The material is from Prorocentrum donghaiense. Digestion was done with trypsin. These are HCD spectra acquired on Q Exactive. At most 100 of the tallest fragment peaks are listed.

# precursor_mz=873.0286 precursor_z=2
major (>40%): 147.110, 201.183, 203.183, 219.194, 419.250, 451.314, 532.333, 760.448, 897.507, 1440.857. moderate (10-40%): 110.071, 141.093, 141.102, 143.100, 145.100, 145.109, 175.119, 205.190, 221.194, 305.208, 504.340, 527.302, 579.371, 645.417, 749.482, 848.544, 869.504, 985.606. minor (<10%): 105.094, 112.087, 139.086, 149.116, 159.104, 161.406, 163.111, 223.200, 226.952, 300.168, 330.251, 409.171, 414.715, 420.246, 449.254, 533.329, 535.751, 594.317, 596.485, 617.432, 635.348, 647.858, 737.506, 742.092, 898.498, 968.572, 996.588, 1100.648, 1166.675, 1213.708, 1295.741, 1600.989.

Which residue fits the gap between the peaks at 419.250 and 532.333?
The match is leucine or isoleucine (L/I): gap 113.083, residue mass 113.084.

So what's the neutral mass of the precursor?
It comes to 1744.043 Da, via (m/z − 1.00728) × 2.

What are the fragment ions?
110.071,imm H
305.208,cleaved tag
419.250,b1
449.254,b5++
451.314,y1
504.340,a2
527.302,b7++
532.333,b2
579.371,y2
617.432,a3
645.417,b3
647.858,b9++
749.482,y4
760.448,b4
848.544,y5
869.504,a5
897.507,b5
968.572,y6-NH3
985.606,y6
996.588,b6
1100.648,y7
1166.675,b8
1213.708,y8

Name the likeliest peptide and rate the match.
(+304.21)-NLLDHVGLQK(+304.21)
P(correct): 99%

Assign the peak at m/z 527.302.
m/z 527.302: b7++, the first 7 residues (NLLDHVG), charge 2+.

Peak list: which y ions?
y1, y2, y4, y5, y6, y7 and y8.

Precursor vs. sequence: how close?
The calculated m/z is 873.0301, so the error is -1.7 ppm.

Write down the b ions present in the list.
b1, b2, b3, b4, b5, b6, b7, b8 and b9.